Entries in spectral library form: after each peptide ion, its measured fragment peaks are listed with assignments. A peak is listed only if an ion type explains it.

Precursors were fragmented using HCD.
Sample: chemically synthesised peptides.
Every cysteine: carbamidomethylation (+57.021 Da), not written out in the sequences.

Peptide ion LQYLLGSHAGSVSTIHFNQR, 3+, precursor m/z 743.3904
{110.071, 322} = imm(H)
{136.076, 313} = imm(Y)
{143.117, 155} = LG-28 internal
{171.112, 153} = LG internal
{175.118, 175} = y1
{215.138, 155} = TI internal
{225.123, 192} = b2-17
{242.150, 999} = b2
{249.160, 230} = YL-28 internal
{277.153, 167} = YL internal
{282.118, 108} = GSH internal
{284.195, 122} = LLG internal
{351.176, 180} = y5^2
{353.156, 124} = GSHA internal
{388.184, 92} = b3-17
{405.212, 470} = b3
{417.219, 149} = y3
{564.286, 429} = y4
{658.838, 96} = y12^2
{701.346, 607} = y5
{727.365, 184} = y13^2
{770.883, 162} = y14^2
{799.393, 342} = y15^2
{814.428, 133} = y6
{847.425, 178} = y16-17^2
{855.941, 330} = y16^2
{915.471, 164} = y7
{985.008, 121} = y18-18^2
{994.002, 394} = y18^2
{1002.504, 330} = y8
{1101.575, 101} = y9
{1245.638, 470} = y11
{1316.671, 310} = y12
Estimated probability: 99%